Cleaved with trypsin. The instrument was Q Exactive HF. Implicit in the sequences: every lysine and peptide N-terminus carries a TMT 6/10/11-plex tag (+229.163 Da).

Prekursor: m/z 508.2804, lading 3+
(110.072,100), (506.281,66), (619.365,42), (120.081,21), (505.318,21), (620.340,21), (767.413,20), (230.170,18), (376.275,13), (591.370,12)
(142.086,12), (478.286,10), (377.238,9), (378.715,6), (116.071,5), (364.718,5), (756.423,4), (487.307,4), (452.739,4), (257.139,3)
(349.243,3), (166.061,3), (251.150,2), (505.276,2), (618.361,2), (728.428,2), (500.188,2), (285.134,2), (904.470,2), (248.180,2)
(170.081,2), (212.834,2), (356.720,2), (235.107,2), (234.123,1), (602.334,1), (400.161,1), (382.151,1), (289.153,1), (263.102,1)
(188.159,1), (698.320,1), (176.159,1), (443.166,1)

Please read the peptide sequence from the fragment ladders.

The precursor ion at m/z 508.2804 carries charge 3+, so its neutral mass is 1521.819 Da.

y series, read from the C-terminus, starting from water plus a proton (19.018):
y1 376.275: +357.257 = K(+229.16)
y2 505.318: +129.043 = E
y3 620.340: +115.022 = D
y4 767.413: +147.073 = F
y5 904.470: +137.057 = H
From: last y ion; to: whole peptide (MH+); difference: 618.36 = an unread stretch

b ions in order from the N-terminus, measured from a proton (1.007):
b1 377.238: +376.231 = F with the terminal +229.16
b2 506.281: +129.043 = E
b3 619.365: +113.084 = L/I
b4 756.423: +137.058 = H

So the match is FEIHFDEK, and its mass works out to 1521.823 Da. The mass differences alone cannot distinguish L from I.

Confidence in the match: very strong
Fragment annotation: imm(H) = 110.072, imm(F) = 120.081, tag ion = 230.170, internal FD-28 = 235.107, internal IH = 251.150, internal HF-28 = 257.139, internal FD = 263.102, internal HF = 285.134, a1 = 349.243, y1 = 376.275, b1 = 377.238, b4^2 = 378.715, internal HFD = 400.161, y5^2 = 452.739, a2 = 478.286, y2-18 = 487.307, y2 = 505.318, b2 = 506.281, a3 = 591.370, y3-18 = 602.334, b3 = 619.365, y3 = 620.340, a4 = 728.428, b4 = 756.423, y4 = 767.413, y5 = 904.470